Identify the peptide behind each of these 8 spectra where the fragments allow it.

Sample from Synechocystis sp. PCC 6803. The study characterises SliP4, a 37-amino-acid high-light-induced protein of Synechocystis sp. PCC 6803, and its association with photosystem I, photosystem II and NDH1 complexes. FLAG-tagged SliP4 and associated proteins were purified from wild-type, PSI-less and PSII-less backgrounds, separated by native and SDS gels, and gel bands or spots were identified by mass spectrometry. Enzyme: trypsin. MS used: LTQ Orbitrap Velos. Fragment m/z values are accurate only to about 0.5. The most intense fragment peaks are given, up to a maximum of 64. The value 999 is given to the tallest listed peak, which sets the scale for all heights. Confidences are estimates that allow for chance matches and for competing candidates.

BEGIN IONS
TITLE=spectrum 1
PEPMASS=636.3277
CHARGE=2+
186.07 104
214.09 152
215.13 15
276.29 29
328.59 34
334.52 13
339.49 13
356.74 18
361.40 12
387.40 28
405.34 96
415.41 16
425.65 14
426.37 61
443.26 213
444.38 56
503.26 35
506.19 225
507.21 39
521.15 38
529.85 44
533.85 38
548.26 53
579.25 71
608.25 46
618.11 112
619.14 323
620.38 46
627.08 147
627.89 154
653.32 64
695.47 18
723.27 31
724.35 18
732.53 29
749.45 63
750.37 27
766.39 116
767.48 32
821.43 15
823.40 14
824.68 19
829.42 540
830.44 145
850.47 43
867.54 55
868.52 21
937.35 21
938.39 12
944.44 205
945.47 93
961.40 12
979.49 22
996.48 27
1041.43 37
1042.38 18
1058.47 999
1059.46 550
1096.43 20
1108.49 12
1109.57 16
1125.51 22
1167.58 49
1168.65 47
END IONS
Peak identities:
y3 +EEK	405.34
y4 +T	506.19
y5 +L	619.14
y6 +I	732.53
y7 +P	829.42
y8 +D	944.44
y9 +N	1058.47
y9²⁺	529.85
y10²⁺ +V	579.25
b2 +NV	214.09
b4 +ND	443.26
b6 +PI	653.32
b7 +L	766.39
b8 +T	867.54
b9 +E	996.48
b10 +E	1125.51
y9-NH3	1041.43
b7-NH3	749.45
b8-NH3	850.47
b9-NH3	979.49
b10-NH3	1108.49
a2	186.07
precursor-H2O²⁺	627.08
b4 M+1	444.38
y4 M+1	507.21
b7-NH3 M+1	750.37
b7 M+1	767.48
y7 M+1	830.44
b8 M+1	868.52
y8 M+1	945.47
y9-NH3 M+1	1042.38
y9 M+1	1059.46
Assignment: NVNDPILTEEK
Match probability: 99%
Mods: none | Monoisotopic mass: 1270.6405 Da | Intensity explained: 81% | Bond coverage: 10 of 10 | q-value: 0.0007 | Taxon: Synechocystis sp. | Measured neutral mass: 1270.641 Da | Specificity: one end was not made by the enzyme

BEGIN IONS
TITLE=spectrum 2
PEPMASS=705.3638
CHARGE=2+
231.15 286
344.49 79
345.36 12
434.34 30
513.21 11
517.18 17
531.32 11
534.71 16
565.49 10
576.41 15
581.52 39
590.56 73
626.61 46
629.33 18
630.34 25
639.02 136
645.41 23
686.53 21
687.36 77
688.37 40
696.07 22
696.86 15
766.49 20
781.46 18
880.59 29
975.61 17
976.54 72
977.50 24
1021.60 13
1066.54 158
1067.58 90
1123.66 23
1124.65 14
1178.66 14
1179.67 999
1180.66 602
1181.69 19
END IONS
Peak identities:
y2 +PD	231.15
y6	766.49
y8 +PL	976.54
y9 +F	1123.66
y10²⁺ +Q	626.61
b4	434.34
b5 +P	531.32
b7 +LH	781.46
b8 +V	880.59
b9 +W	1066.54
b10 +L	1179.67
b10²⁺	590.56
b11²⁺ +P	639.02
y8 M+1	977.50
b9 M+1	1067.58
y9 M+1	1124.65
b10 M+1	1180.66
Assignment: SAQFPLHVWLPD
Match probability: 99%
Mods: none | Monoisotopic mass: 1408.7139 Da | Intensity explained: 84% | Bond coverage: 10 of 11 | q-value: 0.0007 | Taxon: Synechocystis sp. | Measured neutral mass: 1408.713 Da | Specificity: one end was not made by the enzyme

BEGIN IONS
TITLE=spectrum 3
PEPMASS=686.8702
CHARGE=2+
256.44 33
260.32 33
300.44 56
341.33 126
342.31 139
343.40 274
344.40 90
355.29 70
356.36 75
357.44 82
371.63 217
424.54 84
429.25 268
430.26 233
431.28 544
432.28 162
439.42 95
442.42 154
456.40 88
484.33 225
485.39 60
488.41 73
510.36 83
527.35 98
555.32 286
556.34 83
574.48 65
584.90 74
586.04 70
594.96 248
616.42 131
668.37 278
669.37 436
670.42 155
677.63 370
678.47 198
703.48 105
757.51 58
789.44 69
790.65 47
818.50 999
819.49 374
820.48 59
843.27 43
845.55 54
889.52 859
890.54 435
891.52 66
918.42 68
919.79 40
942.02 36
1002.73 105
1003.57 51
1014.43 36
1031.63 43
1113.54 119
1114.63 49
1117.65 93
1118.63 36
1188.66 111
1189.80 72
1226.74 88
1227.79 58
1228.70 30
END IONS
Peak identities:
y2 +LK	260.32
y4 +EV	488.41
y5 +Q	616.42
y6 +S	703.48
y7 +N(+0.98)	818.50
y8 +A	889.52
y9 +L	1002.73
y10 +D	1117.65
y11 +A	1188.66
y11²⁺	594.96
b5	484.33
b6 +A	555.32
b7 +N(+0.98)	670.42
b8 +S	757.51
b10 +QE	1014.43
b11 +V	1113.54
b12 +L	1226.74
y3-H2O	341.33
y3-NH3	342.31
a5	456.40
a6	527.35
precursor-H2O²⁺	677.63
b5 M+1	485.39
b6 M+1	556.34
y7 M+1	819.49
y8 M+1	890.54
y9 M+1	1003.57
b11 M+1	1114.63
y10 M+1	1118.63
y11 M+1	1189.80
b12 M+1	1227.79
Assignment: AIADLAN(+0.98)SQEVLK
Match probability: 99%
Mods: deamidation on N7 | Monoisotopic mass: 1371.7246 Da | Intensity explained: 58% | Bond coverage: 11 of 12 | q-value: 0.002 | Taxon: Synechocystis sp. | Measured neutral mass: 1371.726 Da

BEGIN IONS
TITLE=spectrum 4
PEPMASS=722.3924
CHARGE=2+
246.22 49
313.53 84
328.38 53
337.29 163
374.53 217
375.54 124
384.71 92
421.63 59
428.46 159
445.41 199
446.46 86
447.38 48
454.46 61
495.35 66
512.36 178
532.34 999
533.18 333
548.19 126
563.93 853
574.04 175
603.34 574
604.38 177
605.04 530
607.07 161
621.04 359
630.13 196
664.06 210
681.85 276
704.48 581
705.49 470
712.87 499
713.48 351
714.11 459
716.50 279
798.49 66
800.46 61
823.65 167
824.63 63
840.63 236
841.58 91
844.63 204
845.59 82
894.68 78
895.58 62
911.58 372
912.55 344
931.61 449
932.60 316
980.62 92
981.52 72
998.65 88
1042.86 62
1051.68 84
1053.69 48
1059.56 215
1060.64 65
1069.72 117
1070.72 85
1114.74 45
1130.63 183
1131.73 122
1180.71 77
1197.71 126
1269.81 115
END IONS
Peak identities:
y2 +AR	246.22
y3 +Q	374.53
y4 +A	445.41
y5 +S	532.34
y6 +A	603.34
y7 +L	716.50
y8 +Q	844.63
y9 +S	931.61
y10 +Q	1059.56
y11 +A	1130.63
y12²⁺ +Q	630.13
b5	512.36
b8 +SQL	840.63
b9 +A	911.58
b10 +S	998.65
b11 +A	1069.72
b12 +Q	1197.71
b5-NH3	495.35
b8-NH3	823.65
b9-NH3	894.68
b10-H2O	980.62
b11-H2O	1051.68
b12-NH3	1180.71
precursor-H2O²⁺	712.87
y5 M+1	533.18
y6 M+1	604.38
b8-NH3 M+1	824.63
b8 M+1	841.58
y8 M+1	845.59
y9 M+1	932.60
y10 M+1	1060.64
b11 M+1	1070.72
y11 M+1	1131.73
Assignment: IAQAQSQLASAQAR via the M+1 peak
Match probability: 99%
Mods: none | Monoisotopic mass: 1441.7637 Da | Intensity explained: 53% | Bond coverage: 11 of 13 | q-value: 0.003 | Taxon: Synechocystis sp. | Measured neutral mass: 1442.770 Da (M+1 peak)

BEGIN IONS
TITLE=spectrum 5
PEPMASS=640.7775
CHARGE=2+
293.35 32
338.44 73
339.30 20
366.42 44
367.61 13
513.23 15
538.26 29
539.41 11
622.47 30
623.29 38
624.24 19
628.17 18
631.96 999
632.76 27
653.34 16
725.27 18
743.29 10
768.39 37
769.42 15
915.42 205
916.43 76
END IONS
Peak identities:
y4	538.26
y6 +DD	768.39
y7 +F	915.42
b3 +W(+15.99)YF	513.23
b5 +DD	743.29
b5-H2O	725.27
precursor-H2O²⁺	631.96
y4 M+1	539.41
y6 M+1	769.42
y7 M+1	916.43
Assignment: W(+15.99)YFDDLYDK
Match probability: 75%
Measured neutral mass: 1279.540 Da

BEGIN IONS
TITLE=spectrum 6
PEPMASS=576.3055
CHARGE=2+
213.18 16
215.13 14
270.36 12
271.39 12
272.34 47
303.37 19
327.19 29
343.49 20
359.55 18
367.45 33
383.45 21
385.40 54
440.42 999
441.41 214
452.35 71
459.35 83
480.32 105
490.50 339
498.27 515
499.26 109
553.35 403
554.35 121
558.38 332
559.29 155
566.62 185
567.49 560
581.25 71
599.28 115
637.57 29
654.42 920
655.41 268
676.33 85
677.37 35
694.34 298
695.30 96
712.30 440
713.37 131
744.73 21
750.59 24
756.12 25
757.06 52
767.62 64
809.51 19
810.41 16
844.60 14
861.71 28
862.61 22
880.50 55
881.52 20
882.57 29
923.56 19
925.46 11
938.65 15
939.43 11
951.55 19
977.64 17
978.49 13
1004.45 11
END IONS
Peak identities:
y2 +PR	272.34
y4 +PA	440.42
y5 +L	553.35
y6 +T	654.42
y7 +L	767.62
y8 +D	882.57
y9²⁺ +P	490.50
b5	498.27
b6 +T	599.28
b7 +L	712.30
b9 +PA	880.50
y7-NH3	750.59
b5-H2O	480.32
b6-H2O	581.25
b7-H2O	694.34
precursor-H2O²⁺	567.49
y4 M+1	441.41
b5 M+1	499.26
y5 M+1	554.35
y6 M+1	655.41
b7-H2O M+1	695.30
b7 M+1	713.37
b9 M+1	881.52
Assignment: N(+0.98)GPDLTLPAPR
Match probability: 99%
Mods: deamidation on N1 | Monoisotopic mass: 1150.5982 Da | Intensity explained: 79% | Bond coverage: 7 of 10 | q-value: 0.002 | Taxon: Synechocystis sp. | Measured neutral mass: 1150.596 Da

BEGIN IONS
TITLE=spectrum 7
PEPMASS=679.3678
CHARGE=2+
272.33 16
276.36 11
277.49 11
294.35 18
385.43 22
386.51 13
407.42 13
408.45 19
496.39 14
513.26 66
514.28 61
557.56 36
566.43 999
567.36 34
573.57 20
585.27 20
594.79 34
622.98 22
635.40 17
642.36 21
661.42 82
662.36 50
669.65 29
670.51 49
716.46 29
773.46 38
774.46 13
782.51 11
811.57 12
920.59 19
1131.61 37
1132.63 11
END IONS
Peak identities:
y7	716.46
y8 +G	773.46
y11 +PNF	1131.61
y11²⁺	566.43
y12²⁺ +L	622.98
b6	642.36
precursor-H2O²⁺	670.51
y8 M+1	774.46
y11 M+1	1132.63
Assignment: LLPNFGPGAMNVK
Match probability: 85%
Mods: none | Monoisotopic mass: 1356.7224 Da | Intensity explained: 66% | Bond coverage: 4 of 12 | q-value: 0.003 | Taxon: Synechocystis sp. | Measured neutral mass: 1356.721 Da | Specificity: one end was not made by the enzyme

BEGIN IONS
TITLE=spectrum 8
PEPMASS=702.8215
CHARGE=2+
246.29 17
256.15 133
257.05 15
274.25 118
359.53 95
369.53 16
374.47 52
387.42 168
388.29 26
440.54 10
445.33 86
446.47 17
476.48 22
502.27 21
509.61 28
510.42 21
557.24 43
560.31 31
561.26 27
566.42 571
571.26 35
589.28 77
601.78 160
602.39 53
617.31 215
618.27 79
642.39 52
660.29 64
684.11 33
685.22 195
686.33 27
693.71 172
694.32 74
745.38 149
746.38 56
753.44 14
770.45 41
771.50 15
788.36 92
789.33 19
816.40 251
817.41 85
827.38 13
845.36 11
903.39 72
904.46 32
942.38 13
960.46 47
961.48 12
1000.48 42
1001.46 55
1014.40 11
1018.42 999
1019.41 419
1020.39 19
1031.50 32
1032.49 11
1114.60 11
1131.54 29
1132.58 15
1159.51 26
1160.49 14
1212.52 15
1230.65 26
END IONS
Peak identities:
y4	445.33
y5 +D	560.31
y6 +G	617.31
y7 +Q	745.38
y8 +A	816.40
y9 +S	903.39
y10 +N(+0.98)	1018.42
y11²⁺ +I	566.42
y12²⁺ +A	601.78
b3 +DSA	274.25
b5 +IN(+0.98)	502.27
b6 +S	589.28
b7 +A	660.29
b8 +Q	788.36
b9 +G	845.36
b10 +D	960.46
b11 +A	1031.50
b12 +Q	1159.51
b13 +A	1230.65
y10-H2O	1000.48
y10-NH3	1001.46
y11-H2O²⁺	557.24
b3-H2O	256.15
b6-H2O	571.26
b7-H2O	642.39
b8-H2O	770.45
b9-H2O	827.38
b10-H2O	942.38
b13-H2O	1212.52
precursor-H2O²⁺	693.71
y4 M+1	446.47
y6 M+1	618.27
y7 M+1	746.38
b8-H2O M+1	771.50
b8 M+1	789.33
y8 M+1	817.41
y9 M+1	904.46
b10 M+1	961.48
y10 M+1	1019.41
b11 M+1	1032.49
b12 M+1	1160.49
Assignment: DSAIN(+0.98)SAQGDAQAR
Match probability: 99%
Mods: deamidation on N5 | Monoisotopic mass: 1403.6277 Da | Intensity explained: 82% | Bond coverage: 12 of 13 | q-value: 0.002 | Taxon: Synechocystis sp. | Measured neutral mass: 1403.628 Da